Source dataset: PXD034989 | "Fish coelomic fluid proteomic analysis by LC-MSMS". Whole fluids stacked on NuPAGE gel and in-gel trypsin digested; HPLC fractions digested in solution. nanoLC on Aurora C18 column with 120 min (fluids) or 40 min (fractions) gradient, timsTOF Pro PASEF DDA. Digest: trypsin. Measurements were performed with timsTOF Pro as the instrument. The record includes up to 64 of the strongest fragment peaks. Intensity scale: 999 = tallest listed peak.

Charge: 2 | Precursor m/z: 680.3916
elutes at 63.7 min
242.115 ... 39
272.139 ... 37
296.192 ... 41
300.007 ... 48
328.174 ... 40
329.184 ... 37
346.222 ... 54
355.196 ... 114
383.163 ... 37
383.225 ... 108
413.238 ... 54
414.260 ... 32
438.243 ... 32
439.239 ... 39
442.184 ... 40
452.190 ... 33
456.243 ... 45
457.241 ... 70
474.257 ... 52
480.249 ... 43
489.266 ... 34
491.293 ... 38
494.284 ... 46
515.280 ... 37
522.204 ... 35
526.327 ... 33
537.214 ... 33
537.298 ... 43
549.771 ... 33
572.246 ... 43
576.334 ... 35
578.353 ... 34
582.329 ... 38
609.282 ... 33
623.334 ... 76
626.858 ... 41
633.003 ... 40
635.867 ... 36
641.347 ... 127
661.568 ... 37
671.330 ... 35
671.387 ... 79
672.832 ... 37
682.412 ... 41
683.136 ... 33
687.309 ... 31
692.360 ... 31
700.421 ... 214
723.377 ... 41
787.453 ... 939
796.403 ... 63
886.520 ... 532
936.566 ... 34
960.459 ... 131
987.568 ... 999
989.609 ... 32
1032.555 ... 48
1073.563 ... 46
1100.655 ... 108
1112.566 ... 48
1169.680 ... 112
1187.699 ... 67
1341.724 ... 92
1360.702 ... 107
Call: ATSITVSPLTELK, 0.99
Modifications: none
Formula: C60H106N14O21
Precursor error: +2.2 ppm
Bonds covered: 5 of 12
Measured neutral mass: 1358.769 Da
Peaks accounted for: 242.115 [b3-H2O], 355.196 [b4-H2O], 456.243 [b5-H2O], 474.257 [b5], 494.284 [y9++], 635.867 [y12-H2O++], 671.387 [precursor-H2O++], 682.412 [y6-H2O], 700.421 [y6], 787.453 [y7], 886.520 [y8], 987.568 [y9], 1100.655 [y10], 1169.680 [y11-H2O]